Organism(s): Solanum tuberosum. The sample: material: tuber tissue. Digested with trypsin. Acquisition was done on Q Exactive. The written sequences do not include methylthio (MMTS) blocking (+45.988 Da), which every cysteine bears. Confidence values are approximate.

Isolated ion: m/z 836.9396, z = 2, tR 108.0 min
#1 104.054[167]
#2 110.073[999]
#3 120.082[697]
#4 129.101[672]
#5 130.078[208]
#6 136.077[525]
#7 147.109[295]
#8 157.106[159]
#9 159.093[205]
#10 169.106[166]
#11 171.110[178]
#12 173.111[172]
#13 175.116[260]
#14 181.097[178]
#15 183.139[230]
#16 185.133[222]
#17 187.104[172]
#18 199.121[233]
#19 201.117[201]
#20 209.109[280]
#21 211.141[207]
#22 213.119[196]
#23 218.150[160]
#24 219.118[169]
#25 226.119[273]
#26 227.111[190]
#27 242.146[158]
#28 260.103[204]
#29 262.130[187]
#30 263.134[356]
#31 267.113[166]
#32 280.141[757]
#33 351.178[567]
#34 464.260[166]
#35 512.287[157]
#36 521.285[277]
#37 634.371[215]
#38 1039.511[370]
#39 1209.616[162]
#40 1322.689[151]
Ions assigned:
y2	218.150
y4	512.287
y9	1039.511
y11	1209.616
y12	1322.689
b3	280.141
b4	351.178
b5	464.260
b6	521.285
b7	634.371
y1-H2O	129.101
b3-H2O	262.130
imm(H)	110.073
imm(F)	120.082
ID: AAHALGLPEVSDFFAK
Chance of being right: 90%
Modified residues: none
Molecular formula: C78H117N19O22
Precursor error: +1.5 ppm
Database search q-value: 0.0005
Measured neutral mass: 1671.865 Da